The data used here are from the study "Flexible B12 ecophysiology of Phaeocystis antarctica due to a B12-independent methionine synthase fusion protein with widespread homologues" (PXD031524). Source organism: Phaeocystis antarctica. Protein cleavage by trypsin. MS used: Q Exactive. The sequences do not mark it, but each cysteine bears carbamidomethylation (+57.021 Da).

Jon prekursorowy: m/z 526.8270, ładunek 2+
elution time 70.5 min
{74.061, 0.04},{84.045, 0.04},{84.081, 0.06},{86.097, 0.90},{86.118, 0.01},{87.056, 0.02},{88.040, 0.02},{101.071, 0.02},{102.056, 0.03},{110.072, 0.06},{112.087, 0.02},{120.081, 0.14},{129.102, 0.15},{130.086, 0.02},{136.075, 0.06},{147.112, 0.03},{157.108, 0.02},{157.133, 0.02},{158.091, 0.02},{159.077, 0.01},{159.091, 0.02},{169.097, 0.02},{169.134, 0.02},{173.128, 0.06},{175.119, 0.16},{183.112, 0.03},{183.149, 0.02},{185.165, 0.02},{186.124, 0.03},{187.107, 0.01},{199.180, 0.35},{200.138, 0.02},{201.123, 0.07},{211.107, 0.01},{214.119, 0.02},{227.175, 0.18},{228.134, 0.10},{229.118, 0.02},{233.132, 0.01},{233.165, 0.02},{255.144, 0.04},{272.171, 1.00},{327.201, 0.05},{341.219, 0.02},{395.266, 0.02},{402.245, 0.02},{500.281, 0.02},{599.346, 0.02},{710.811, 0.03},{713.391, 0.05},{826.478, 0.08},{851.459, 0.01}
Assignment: LILNVIDPR, near certain, 99%
PTMs: none
Elemental formula: C48H85N13O13
Calculated monoisotopic mass: 1051.6390 Da
Precursor mass error: +0.4 ppm
Measured neutral mass: 1051.639 Da
Peptide ends: one end was not made by the enzyme
Residues whose order the peaks leave open: I6-D7
Annotated peaks: immonium L/I at 86.097; immonium N at 87.056; immonium D at 88.040; immonium R-NH3 at 112.087; y1-H2O at 157.108; y1-NH3 at 158.091; y1 at 175.119; int NV-CO at 186.124; a2 at 199.180; int LN-CO at 200.138; int ID-CO at 201.123; int NV at 214.119; b2 at 227.175; int LN at 228.134; int ID at 229.118; y2-NH3 at 255.144; y2 at 272.171; int LNV at 327.201; int ILN at 341.219; y4 at 500.281; y5 at 599.346; y6 at 713.391; y7 at 826.478